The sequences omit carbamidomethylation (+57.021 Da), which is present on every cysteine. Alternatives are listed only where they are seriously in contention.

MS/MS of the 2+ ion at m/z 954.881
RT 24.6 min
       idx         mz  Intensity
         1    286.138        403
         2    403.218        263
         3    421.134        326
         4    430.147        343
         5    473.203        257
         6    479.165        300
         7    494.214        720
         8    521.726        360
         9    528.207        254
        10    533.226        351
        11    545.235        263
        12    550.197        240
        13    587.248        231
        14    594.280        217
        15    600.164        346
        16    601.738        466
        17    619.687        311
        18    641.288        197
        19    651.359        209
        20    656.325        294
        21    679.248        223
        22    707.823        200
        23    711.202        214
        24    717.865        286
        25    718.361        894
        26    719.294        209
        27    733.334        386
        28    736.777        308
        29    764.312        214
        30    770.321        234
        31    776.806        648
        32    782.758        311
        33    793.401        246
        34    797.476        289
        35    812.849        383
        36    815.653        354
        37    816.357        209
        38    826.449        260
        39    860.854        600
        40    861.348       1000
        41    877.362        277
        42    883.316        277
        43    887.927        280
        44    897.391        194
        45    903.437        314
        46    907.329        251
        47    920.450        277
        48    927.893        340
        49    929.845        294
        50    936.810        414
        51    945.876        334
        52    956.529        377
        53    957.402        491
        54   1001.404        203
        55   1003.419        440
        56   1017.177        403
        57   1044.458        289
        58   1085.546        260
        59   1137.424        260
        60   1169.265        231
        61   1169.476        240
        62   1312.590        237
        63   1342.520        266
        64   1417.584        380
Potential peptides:
  GMPAHFSDSAQTEACYH (near certain)
PTMs: only the fixed ones | Elemental formula: C80H113N23O28S2 | Monoisotopic mass: 1907.7567 Da | Bonds covered: 9 of 16 | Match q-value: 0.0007 | Source protein: Fermitin family homolog 3 (FERMT3, Q86UX7) | Protein positions: 180-196 | Observed mass: 1907.747 Da
Matched peaks:
y3 479.165
b5 494.214
y4 550.197
b6 641.288
y5 679.248
y13++ 776.806
y15++ 860.854
y15++ isotope 861.348
b16++ 877.362
precursor-H2O++ 945.876
b10 1001.404
b13-NH3 1342.520

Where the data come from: Derived from Homo sapiens. Cleavage enzyme: trypsin. The measurements were made on autoflex.